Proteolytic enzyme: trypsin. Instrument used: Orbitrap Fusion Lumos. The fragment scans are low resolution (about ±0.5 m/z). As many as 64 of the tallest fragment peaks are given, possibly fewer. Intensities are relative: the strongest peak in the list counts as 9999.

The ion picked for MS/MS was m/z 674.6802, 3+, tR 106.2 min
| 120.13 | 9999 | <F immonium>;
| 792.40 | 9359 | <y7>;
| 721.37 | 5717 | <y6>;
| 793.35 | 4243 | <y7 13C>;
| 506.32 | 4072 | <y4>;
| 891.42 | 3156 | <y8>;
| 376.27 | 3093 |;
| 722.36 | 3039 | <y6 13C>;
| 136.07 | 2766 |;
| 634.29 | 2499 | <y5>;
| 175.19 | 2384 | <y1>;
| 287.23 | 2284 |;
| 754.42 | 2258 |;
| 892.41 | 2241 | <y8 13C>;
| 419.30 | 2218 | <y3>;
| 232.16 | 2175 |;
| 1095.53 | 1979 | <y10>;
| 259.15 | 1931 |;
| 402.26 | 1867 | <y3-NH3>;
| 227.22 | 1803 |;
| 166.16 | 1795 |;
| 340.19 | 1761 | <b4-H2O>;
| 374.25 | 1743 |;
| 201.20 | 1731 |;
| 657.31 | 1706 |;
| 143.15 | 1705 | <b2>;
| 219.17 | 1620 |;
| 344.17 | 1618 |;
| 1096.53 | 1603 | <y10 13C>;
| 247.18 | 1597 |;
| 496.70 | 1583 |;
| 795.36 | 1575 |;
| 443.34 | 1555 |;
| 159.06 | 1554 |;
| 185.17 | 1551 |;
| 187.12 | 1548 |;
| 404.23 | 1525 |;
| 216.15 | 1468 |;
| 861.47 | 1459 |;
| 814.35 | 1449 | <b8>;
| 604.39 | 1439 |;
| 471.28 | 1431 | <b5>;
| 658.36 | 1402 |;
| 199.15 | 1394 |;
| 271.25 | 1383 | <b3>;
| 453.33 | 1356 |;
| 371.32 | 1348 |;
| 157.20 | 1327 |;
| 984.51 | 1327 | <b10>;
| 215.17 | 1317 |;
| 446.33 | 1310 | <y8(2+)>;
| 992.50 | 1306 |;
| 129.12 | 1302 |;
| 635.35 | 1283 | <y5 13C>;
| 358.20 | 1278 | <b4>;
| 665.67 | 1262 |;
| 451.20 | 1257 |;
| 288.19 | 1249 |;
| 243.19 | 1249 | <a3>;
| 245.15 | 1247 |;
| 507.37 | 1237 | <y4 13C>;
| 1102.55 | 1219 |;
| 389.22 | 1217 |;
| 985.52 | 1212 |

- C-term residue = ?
  Arginine, R.

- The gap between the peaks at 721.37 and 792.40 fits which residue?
  Difference 71.03, in line with alanine (A) (residue mass 71.04).

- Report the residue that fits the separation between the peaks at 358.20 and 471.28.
  Peak-to-peak difference 113.08; matches leucine or isoleucine (L/I), residue mass 113.08.

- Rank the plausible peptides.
  AAQSLLDDIGFVASQSPFR
Conf.: 99%

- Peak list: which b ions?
  b2, b3, b4, b5, b8 and b10.